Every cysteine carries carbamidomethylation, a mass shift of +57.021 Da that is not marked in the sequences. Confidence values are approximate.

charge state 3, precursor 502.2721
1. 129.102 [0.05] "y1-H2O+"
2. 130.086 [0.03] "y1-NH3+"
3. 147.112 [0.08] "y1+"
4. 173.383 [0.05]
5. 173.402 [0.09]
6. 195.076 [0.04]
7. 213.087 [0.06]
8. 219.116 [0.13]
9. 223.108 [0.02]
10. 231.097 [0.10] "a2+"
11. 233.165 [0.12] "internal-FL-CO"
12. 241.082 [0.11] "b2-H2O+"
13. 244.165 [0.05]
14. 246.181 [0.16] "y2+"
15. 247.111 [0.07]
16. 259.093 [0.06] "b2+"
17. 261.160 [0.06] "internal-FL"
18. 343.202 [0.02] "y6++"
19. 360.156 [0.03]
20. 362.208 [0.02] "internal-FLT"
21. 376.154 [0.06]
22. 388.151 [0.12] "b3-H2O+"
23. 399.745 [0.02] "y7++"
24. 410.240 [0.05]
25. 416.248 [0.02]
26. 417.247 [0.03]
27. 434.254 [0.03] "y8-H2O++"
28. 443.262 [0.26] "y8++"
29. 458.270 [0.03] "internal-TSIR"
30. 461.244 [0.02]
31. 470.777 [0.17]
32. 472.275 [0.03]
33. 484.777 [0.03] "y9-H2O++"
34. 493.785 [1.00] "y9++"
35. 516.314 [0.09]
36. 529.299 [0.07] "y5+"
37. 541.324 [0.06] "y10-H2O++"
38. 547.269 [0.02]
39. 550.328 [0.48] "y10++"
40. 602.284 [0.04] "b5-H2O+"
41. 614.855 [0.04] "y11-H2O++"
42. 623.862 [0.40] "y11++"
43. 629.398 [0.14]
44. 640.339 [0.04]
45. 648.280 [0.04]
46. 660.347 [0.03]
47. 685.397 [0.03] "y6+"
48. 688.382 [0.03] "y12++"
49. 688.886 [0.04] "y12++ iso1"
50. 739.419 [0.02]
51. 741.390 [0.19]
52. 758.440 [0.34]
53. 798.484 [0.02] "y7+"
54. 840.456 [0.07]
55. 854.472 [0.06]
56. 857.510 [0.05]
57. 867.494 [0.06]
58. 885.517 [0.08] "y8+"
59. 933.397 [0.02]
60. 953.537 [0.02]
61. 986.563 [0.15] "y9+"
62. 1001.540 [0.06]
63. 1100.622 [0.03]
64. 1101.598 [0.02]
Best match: EEFLTSIRPGEVK (99%)
Molecular formula: C67H109N17O22
Bond coverage: 10 of 12
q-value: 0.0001

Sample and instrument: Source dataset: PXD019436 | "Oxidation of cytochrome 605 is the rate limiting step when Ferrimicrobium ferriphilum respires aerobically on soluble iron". The biological source of the sample is Ferrimicrobium acidiphilum DSM 19497. Sample conditions: run type: fraction series; strain: DSM 19497; material: cells; fraction: basic reverse phase fraction 08. Peptides were generated by digestion with trypsin. Instrument: Orbitrap Fusion; fragmentation: HCD.